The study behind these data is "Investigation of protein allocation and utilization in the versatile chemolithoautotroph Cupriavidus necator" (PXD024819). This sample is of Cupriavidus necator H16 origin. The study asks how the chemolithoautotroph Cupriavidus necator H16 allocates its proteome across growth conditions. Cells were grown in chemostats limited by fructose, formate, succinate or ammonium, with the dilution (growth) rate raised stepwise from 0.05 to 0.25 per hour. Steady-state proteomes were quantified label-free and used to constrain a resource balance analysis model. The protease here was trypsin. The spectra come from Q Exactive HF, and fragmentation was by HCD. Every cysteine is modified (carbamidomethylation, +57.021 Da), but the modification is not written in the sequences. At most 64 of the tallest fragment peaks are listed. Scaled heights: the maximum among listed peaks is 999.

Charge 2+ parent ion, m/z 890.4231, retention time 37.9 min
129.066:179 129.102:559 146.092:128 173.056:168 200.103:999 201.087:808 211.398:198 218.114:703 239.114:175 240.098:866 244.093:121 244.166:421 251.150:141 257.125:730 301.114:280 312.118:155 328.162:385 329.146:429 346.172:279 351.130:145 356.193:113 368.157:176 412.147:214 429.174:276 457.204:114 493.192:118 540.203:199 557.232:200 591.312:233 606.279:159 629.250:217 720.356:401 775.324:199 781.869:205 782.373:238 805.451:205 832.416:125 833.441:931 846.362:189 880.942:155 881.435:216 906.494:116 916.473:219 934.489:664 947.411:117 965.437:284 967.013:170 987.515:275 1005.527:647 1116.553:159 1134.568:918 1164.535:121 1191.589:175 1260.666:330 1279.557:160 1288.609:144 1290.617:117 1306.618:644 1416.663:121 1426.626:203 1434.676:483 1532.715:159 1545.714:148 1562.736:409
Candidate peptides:
#1 KVSFEELTAEGN[+0.9840]QQQA - 99%
Error: -0.4 ppm
Share of listed intensity explained: 69%
Backbone bonds with an ion: 10 of 15
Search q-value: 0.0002
Observed mass: 1778.832 Da
Order taken from the database: K1-E5, Q15-A16
Peaks accounted for: y2 = 218.11; y3 = 346.17; y7 = 775.32; y8 = 846.36; y9 = 947.41; b5 = 591.31; b6 = 720.36; b7 = 833.44; b8 = 934.49; b9 = 1005.53; b10 = 1134.57; b11 = 1191.59; b12 = 1306.62; b13 = 1434.68; b14 = 1562.74; b14^2 = 781.87; y2-H2O = 200.10; y2-NH3 = 201.09; y3-H2O = 328.16; y3-NH3 = 329.15; y4-NH3 = 457.20; y6-NH3 = 629.25; b8-H2O = 916.47; b9-H2O = 987.52; b10-H2O = 1116.55; b12-H2O = 1288.61; b13-H2O = 1416.66; b14-NH3 = 1545.71; a7 = 805.45; a8 = 906.49; internal GN[+0.9840] = 173.06; internal N[+0.9840]Q = 244.09; internal QQ = 257.13; internal GN[+0.9840]Q = 301.11; internal GN[+0.9840]QQ = 429.17; internal SFEE = 493.19; b14^2+i = 782.37